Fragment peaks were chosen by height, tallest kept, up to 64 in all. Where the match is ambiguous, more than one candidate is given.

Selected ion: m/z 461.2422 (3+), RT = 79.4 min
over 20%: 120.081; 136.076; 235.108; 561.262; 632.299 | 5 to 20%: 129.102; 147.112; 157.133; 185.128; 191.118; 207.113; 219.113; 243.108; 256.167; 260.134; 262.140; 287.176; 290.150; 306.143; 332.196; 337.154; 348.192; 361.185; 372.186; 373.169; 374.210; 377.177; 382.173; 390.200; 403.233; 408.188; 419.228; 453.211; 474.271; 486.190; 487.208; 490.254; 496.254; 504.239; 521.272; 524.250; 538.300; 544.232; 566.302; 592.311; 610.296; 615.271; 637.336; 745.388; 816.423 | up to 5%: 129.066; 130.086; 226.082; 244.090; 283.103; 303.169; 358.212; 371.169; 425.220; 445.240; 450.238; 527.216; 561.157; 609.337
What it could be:
1) LAYAFALAGNQDK	99%
Molecular formula: C63H96N16O19; Theoretical neutral mass: 1380.7038 Da; Precursor error: +0.7 ppm; Bonds covered: 11 of 12; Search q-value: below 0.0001; Species: Homo sapiens
Assignments: 120.081 F immonium | 129.066 internal-AG | 129.102 y1-H2O | 130.086 y1-NH3 | 136.076 Y immonium | 147.112 y1 | 157.133 a2 | 185.128 b2 | 191.118 internal-AF-CO | 207.113 internal-AY-CO | 219.113 internal-AF | 235.108 internal-AY | 243.108 internal-NQ | 256.167 internal-ALA | 262.140 y2 | 290.150 internal-AFA | 306.143 internal-AYA | 332.196 internal-FAL | 348.192 b3 | 371.169 internal-AGNQ | 372.186 y3-H2O | 373.169 y3-NH3 | 382.173 internal-YAF | 390.200 y3 | 403.233 internal-AFAL | 419.228 b4 | 453.211 internal-AYAF | 487.208 y4-NH3 | 504.239 y4 | 538.300 a5 | 544.232 y5-NH3 | 561.262 y5 | 566.302 b5 | 609.337 a6 | 615.271 y6-NH3 | 632.299 y6 | 637.336 b6 | 745.388 y7 | 816.423 y8

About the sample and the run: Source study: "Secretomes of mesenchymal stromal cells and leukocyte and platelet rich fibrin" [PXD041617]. Organism: Homo sapiens. Conditions of this sample: material: L-PRF conditioned medium; extract: conditioned medium, 3 kDa ultrafiltration. Cleavage enzyme: trypsin. Measured on LTQ Orbitrap Elite (HCD).